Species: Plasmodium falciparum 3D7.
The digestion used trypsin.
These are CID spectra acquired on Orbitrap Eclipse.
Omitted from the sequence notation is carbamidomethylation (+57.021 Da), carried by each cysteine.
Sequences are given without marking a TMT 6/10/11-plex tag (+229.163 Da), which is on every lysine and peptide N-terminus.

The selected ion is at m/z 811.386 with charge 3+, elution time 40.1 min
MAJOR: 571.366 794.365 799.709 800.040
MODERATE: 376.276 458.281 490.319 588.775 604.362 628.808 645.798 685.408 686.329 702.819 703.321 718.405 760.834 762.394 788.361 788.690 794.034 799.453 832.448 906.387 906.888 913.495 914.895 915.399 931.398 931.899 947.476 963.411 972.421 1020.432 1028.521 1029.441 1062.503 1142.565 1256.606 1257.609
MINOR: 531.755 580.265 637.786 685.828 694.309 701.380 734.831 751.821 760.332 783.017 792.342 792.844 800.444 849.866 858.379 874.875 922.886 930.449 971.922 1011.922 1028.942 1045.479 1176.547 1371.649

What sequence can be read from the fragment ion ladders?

Precursor m/z = 811.386, charge = 3+, neutral mass = 2431.136 Da.

The y ladder begins at 19.018 (water plus a proton) and is read from the C-terminus:
y1 376.276: +357.258 = K(+229.16)
y2 490.319: +114.043 = N
y3 604.362: +114.043 = N
y4 718.405: +114.043 = N
y5 832.448: +114.043 = N
y6 947.476: +115.028 = D
y7 1062.503: +115.027 = D
y8 1176.547: +114.044 = N
Between the last y ion and the whole peptide (MH+): 1255.60 = a gap that this step does not resolve

With a proton (1.007) as the starting point, the b ladder from the N-terminus reads:
b2 458.281: +457.274 = possibly D + L/I, or E + V, or M + P, after taking off the terminal +229.16 (order not shown)
b3 571.366: +113.085 = L/I
b4 685.408: +114.042 = N
b5 799.453: +114.045 = N
b6 913.495: +114.042 = N
b7 1028.521: +115.026 = D
b8 1142.565: +114.044 = N
b9 1256.606: +114.041 = N

Putting the steps together: (457.274 Da)LNNNDNNNDDNNNNK. This is not a full sequence. Leu and Ile weigh the same, so both are written L.

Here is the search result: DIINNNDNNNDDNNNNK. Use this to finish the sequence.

- [+229.1629]-DI: calculated 457.274, observed 457.274
The whole peptide comes to 2431.137 Da, against 2431.136 measured.

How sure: 99%
Ions assigned: 376.28 -> y1+, 458.28 -> b2+, 490.32 -> y2+, 531.76 -> y7++, 571.37 -> b3+, 580.27 -> y8-NH3++, 588.78 -> y8++, 604.36 -> y3+, 645.80 -> y9++, 685.41 -> b4+, 694.31 -> y10-NH3++, 701.38 -> y4-NH3+, 702.82 -> y10++, 703.32 -> y10++ M+1, 718.41 -> y4+, 751.82 -> y11-NH3++, 760.33 -> y11++, 760.83 -> y11++ M+1, 799.45 -> b5+, 832.45 -> y5+, 913.50 -> b6+, 922.89 -> y14-NH3++, 930.45 -> y6-NH3+, 931.40 -> y14++, 931.90 -> y14++ M+1, 947.48 -> y6+, 1028.52 -> b7+, 1045.48 -> y7-NH3+, 1062.50 -> y7+, 1142.57 -> b8+, 1176.55 -> y8+, 1256.61 -> b9+, 1257.61 -> b9+ M+1